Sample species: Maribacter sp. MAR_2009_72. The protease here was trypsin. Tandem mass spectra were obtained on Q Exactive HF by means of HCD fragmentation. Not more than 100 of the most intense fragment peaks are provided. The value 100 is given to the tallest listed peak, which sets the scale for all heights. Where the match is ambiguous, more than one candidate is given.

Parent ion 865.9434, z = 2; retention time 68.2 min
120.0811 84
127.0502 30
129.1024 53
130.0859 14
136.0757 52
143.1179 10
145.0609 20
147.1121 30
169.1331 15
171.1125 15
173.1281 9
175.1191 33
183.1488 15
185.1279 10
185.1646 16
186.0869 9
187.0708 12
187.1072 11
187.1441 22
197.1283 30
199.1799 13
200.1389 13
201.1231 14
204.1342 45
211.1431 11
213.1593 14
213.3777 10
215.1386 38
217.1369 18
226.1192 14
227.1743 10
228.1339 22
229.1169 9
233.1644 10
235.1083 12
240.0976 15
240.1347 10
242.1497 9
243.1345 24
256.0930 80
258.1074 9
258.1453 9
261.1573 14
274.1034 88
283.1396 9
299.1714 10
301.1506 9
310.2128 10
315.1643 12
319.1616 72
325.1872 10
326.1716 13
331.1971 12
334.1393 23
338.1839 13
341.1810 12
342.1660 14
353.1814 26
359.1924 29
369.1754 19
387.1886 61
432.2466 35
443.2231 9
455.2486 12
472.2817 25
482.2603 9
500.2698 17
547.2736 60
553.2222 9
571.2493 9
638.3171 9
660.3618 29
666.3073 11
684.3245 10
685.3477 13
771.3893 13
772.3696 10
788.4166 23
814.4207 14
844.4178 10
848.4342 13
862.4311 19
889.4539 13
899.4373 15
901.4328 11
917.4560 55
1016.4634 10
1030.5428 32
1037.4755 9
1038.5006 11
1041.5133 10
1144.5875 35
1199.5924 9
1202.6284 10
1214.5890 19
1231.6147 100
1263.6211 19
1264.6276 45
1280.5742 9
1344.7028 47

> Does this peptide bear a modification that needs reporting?
Yes - deamidation on N14.

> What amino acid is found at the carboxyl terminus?
Lysine, written K.

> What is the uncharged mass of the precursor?
Subtract 1.00728 from the m/z and multiply the result by 2: 1729.872 Da.

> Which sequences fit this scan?
GSEILSNLEQIDLN[+0.9840]GK (almost certain)

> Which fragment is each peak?
y1+ = 147.1121 | y2+ = 204.1342 | y3+ = 319.1616 | y4+ = 432.2466 | y5+ = 547.2736 | y6+ = 660.3618 | y7+ = 788.4166 | y8+ = 917.4560 | y9+ = 1030.5428 | y10+ = 1144.5875 | y11+ = 1231.6147 | y12+ = 1344.7028 | b2+ = 145.0609 | b3+ = 274.1034 | b4+ = 387.1886 | b5+ = 500.2698 | y1-H2O+ = 129.1024 | y1-NH3+ = 130.0859 | y2-NH3+ = 187.1072 | y3-H2O+ = 301.1506 | y7-NH3+ = 771.3893 | y11-NH3+ = 1214.5890 | b2-H2O+ = 127.0502 | b3-H2O+ = 256.0930 | b4-H2O+ = 369.1754 | b5-H2O+ = 482.2603 | b7-NH3+ = 684.3245 | a4+ = 359.1924 | LS-CO internal = 173.1281 | IL-CO internal = 199.1799 | NL-CO internal = 200.1389 | LS internal = 201.1231 | EI-CO internal = 215.1386 | IL internal = 227.1743 | NL internal = 228.1339 | ID internal = 229.1169 | EQ-H2O internal = 240.0976 | QI internal = 242.1497 | EI internal = 243.1345 | EQ internal = 258.1074 | LSN internal = 315.1643